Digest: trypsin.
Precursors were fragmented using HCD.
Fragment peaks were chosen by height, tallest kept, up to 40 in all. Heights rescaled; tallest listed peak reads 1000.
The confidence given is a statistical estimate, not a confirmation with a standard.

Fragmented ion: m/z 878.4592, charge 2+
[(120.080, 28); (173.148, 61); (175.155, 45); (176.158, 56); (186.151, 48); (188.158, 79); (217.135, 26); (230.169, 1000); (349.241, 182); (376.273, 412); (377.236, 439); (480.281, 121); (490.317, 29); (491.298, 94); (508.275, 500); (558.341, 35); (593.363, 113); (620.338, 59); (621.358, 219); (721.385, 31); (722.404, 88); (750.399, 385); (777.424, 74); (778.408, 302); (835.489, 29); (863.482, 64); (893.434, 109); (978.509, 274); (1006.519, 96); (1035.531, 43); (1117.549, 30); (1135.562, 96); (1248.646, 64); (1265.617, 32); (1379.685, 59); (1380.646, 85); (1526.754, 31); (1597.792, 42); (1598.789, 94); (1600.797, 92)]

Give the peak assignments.
y1 +K(+229.16) 376.273 | y2 +N(+0.98) 491.298 | y3 +E 620.338 | y4 +T 721.385 | y5 +G 778.408 | y6 +D 893.434 | y7 +L 1006.519 | y8 +E 1135.562 | y9 +I 1248.646 | y10 +M 1379.685 | b1 +(+229.16)-F 377.236 | b2 +M 508.275 | b3 +I 621.358 | b4 +E 750.399 | b5 +L 863.482 | b6 +D 978.509 | b7 +G 1035.531 | b9 +TE 1265.617 | b10 +N(+0.98) 1380.646 | y8-18 1117.549 | a1 349.241 | a2 480.281 | a3 593.363 | a4 722.404 | a5 835.489 | immonium F 120.080 | intact tag 230.169

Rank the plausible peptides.
(+229.16)-FMIELDGTEN(+0.98)K(+229.16) - 99%

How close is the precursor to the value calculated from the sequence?
Since the calculated m/z is 878.4656, the error works out to -7.3 ppm.

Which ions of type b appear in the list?
b1, b2, b3, b4, b5, b6, b7, b9 and b10.

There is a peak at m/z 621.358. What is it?
Identity of m/z 621.358: b3 - the first 3 residues (FMI), charge 1+.

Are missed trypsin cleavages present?
Zero missed sites.